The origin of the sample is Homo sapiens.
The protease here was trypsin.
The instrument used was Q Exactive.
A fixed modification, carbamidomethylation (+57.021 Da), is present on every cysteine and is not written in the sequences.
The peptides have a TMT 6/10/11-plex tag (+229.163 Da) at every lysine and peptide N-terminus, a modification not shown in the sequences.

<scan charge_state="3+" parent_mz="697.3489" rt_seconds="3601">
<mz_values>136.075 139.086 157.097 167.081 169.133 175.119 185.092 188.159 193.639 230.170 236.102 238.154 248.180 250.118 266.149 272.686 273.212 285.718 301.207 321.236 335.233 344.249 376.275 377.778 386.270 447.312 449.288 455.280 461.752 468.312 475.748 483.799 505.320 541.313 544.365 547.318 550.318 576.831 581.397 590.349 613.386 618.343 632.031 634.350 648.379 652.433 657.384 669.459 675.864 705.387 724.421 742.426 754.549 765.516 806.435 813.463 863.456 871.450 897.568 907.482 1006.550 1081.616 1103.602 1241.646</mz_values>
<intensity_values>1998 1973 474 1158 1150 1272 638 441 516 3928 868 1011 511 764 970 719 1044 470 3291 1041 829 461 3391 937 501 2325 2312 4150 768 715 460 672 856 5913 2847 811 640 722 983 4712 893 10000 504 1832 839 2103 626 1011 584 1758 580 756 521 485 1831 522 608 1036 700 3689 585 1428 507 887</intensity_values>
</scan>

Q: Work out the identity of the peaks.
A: 376.275 y1 | 447.312 y2 | 544.365 y3 | 272.686 y3²⁺ | 386.270 b1 | 193.639 b1²⁺ | 669.459 b4 | 335.233 b4²⁺ | 897.568 b6 | 449.288 b6²⁺ | 613.386 y4-H3PO4 | 742.426 y5-H3PO4 | 813.463 y6-H3PO4 | 468.312 b2-NH3 | 581.397 b3-NH3 | 652.433 b4-NH3 | 765.516 b5-NH3 | 483.799 b7-H3PO4²⁺ | 1081.616 b8-H3PO4 | 541.313 b8-H3PO4²⁺ | 576.831 b9-H3PO4²⁺ | 230.170 whole tag

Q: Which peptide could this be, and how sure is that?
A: RVIAIDS(ph)DAES(ph)PAK
Chance of being right: 99%

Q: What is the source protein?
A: Retinoblastoma-like protein 1 (RBL1, P28749), residues 1031 to 1044.

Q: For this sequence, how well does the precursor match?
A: The m/z calculates to 697.3494, so the error is -0.7 ppm.

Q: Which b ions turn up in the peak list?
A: b1, b4 and b6.

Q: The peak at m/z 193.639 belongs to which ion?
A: Peak at m/z 193.639, assigned b1²⁺: the first residue (R), charge 2+.